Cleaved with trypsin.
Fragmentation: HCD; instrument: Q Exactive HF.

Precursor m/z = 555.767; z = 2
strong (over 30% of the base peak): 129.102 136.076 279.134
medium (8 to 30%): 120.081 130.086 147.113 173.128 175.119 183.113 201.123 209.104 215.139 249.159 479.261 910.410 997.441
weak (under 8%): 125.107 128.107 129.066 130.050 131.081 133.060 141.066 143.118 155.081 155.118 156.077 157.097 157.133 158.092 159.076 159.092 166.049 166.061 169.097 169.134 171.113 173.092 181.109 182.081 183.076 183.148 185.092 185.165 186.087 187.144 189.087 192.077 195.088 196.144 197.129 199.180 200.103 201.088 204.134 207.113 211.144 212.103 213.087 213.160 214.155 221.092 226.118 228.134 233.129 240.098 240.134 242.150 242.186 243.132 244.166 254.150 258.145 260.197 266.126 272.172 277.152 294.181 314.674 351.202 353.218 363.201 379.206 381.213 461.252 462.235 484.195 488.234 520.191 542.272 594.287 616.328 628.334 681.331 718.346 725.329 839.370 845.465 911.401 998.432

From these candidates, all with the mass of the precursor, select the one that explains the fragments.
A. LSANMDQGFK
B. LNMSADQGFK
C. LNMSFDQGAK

The answer is LSANMDQGFK, option A.

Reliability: 99%
Assigned peaks: imm. F at 120.081, y(1)-H2O at 129.102, y(1)-NH3 at 130.086, y(1) at 147.113, a(2) at 173.128, b(2)-H2O at 183.113, b(2) at 201.123, a(3) at 244.166, b(3)-H2O at 254.150, y(2)-NH3 at 277.152, y(2) at 294.181, y(3) at 351.202, y(4)-H2O at 461.252, y(4)-NH3 at 462.235, y(4) at 479.261, y(5) at 594.287, y(6) at 725.329, y(7) at 839.370, y(8) at 910.410, y(9) at 997.441